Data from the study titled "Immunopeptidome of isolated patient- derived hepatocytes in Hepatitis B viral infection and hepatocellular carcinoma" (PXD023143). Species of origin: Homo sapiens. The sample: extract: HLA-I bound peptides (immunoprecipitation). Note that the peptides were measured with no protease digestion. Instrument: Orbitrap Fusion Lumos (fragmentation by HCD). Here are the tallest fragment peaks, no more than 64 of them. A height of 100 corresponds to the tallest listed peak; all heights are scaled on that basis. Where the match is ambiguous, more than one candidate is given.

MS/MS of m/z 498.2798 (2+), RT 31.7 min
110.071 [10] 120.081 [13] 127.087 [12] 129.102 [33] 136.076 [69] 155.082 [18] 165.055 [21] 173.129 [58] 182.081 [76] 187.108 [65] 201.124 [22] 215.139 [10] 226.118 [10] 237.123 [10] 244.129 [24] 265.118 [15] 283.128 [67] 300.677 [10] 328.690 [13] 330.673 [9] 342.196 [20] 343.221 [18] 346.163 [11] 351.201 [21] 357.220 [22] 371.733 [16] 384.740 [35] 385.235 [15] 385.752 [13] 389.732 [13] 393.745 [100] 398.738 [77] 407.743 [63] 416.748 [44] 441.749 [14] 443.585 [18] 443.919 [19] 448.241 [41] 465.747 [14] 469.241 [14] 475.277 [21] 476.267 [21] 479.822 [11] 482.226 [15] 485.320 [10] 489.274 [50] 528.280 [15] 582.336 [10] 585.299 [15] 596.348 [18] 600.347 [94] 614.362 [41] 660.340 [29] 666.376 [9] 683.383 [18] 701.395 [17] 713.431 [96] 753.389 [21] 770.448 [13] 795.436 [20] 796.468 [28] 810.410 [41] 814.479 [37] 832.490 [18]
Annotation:
182.081 → y1 +Y
283.128 → y2 +T
795.436 → y6
201.124 → b2 +TV
485.320 → b4 +RK
600.347 → b5 +D
300.677 → b5++
713.431 → b6 +L
814.479 → b7 +T
407.743 → b7++
265.118 → y2-H2O
582.336 → b5-H2O
796.468 → b7-H2O
398.738 → b7-H2O++
173.129 → a2
489.274 → parent-H2O++
215.139 → LT internal
244.129 → KD internal
136.076 → immonium Y
Assignment: TVRKDLTY (prob. 95%)
Elemental formula: C44H74N12O14 | Mass error: +0.3 ppm | Backbone bonds with an ion: 5 of 7 | From protein: Retinoic acid receptor RXR-alpha (RXRA, P19793) | Position in protein: 162-169 | Taxon: Homo sapiens | Order not fixed by the main ion series: T1-V2, R3-K4